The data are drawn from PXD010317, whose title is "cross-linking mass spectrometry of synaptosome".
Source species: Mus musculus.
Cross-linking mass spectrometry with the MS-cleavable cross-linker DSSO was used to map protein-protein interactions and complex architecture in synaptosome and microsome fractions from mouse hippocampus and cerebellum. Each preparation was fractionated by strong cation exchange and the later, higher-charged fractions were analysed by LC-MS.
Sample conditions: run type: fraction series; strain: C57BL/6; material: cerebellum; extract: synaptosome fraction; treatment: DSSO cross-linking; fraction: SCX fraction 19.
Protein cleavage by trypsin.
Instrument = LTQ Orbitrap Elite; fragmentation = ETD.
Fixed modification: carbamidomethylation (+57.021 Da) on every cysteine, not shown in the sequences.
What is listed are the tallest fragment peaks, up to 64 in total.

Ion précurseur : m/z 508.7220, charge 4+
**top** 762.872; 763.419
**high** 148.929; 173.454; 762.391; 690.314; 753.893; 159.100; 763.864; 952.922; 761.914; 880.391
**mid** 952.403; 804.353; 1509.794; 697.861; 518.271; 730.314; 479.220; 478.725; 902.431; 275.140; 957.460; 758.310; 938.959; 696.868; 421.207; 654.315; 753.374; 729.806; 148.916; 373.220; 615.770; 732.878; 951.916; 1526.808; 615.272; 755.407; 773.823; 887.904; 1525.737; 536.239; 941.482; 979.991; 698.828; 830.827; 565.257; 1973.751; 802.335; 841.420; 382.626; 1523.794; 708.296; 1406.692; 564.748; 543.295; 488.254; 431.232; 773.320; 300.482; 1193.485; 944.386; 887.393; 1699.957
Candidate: EAGRSHWDDGTNDSDLEK [0.99]
Modifications: none | Calculated monoisotopic mass: 2030.8566 Da | Precursor error: +1.1 ppm | Intensity explained: 27% | Source protein: Microtubule-associated protein 1A (Map1a, Q9QYR6) | Position in protein: 2069-2086 | Taxon: Mus musculus | Measured neutral mass: 2030.859 Da | Stretches of unproven order: E1-G3, H6-W7, L16-K18
Marked peaks: 275.140 is c3+; 373.220 is z3+; 421.207 is c7++; 431.232 is c4+; 478.725 is c8++; 488.254 is z4+; 518.271 is c5+; 536.239 is c9++; 564.748 is c10++; 615.272 is c11++; 615.770 is c11++ M+1; 690.314 is z6+; 729.806 is c13++; 730.314 is c13++ M+1; 758.310 is z13++; 773.320 is c14++; 773.823 is c14++ M+1; 804.353 is z7+; 830.827 is c15++; 841.420 is c7+; 1193.485 is z11+H+